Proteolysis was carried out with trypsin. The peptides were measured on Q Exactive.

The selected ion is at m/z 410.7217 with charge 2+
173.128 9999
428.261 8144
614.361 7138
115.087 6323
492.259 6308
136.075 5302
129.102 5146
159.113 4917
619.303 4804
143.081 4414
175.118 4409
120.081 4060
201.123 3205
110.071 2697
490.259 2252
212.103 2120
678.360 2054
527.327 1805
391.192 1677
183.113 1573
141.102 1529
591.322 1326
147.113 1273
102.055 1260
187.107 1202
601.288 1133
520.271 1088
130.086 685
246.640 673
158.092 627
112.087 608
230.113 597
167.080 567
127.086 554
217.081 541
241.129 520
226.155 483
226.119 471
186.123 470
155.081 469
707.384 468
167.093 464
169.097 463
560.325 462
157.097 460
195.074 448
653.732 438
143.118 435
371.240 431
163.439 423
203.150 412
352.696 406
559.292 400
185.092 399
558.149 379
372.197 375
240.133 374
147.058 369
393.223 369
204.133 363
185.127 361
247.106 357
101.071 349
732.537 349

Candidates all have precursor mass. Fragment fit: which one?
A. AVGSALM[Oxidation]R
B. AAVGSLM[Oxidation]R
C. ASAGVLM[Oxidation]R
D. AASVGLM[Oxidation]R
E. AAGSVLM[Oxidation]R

D, sequence AASVGLM[Oxidation]R. Count the b and y ions that match: 1 for A, 3 for B, 3 for C, 6 for D and 3 for E.

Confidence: 0.98
Matched peaks: 112.087 imm. R-17, 115.087 a2, 143.081 b2, 158.092 y1-17, 175.118 y1, 212.103 b3-18, 230.113 b3, 371.240 y3-64, 428.261 y4-64, 492.259 y4, 527.327 y5-64, 591.322 y5, 614.361 y6-64, 678.360 y6